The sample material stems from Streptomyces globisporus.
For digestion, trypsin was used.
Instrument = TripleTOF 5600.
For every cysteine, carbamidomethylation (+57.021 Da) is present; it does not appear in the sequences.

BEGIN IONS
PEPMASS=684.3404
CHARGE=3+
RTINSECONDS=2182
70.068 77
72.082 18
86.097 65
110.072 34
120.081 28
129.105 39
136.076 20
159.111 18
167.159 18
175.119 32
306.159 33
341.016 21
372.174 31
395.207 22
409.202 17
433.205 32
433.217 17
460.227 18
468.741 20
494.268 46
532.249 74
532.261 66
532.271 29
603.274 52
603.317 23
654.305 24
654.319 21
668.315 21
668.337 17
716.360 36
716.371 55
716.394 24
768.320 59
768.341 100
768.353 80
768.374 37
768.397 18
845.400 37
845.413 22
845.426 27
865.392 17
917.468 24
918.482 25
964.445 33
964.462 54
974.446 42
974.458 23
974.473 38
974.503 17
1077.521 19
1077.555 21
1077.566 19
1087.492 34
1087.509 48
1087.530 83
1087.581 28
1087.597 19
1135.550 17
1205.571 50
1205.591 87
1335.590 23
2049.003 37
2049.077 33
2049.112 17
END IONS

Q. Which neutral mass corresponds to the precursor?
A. 2049.999 Da. Working: subtract the proton mass 1.00728 from the m/z, then multiply by 3.

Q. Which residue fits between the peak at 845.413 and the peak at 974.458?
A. Gap 129.045: glutamate (E), residue mass 129.043.

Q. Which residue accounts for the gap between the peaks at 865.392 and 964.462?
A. Peak-to-peak difference 99.070; matches valine (V), residue mass 99.068.

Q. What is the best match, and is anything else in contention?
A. HTGVVCNPVLEELAPEMR - 99%

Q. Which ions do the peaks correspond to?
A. P immonium = 70.068; V immonium = 72.082; L/I immonium = 86.097; H immonium = 110.072; y1 = 175.119; y2 = 306.159; internal LEE = 372.174; b4 = 395.207; b8^2 = 433.205; b5 = 494.268; y4 = 532.249; b6 = 654.305; b12^2 = 668.315; b13-NH3^2 = 716.360; y6 = 716.371; b7 = 768.341; y7 = 845.413; b8 = 865.392; b9 = 964.462; y8 = 974.458; b10 = 1077.555; y9 = 1087.530

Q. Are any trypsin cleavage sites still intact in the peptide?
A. None present.

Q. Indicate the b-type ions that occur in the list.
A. b4, b5, b6, b7, b8, b9, b10 and b12.

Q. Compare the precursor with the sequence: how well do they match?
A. Error in ppm: +0.9 (calculated m/z 684.3398).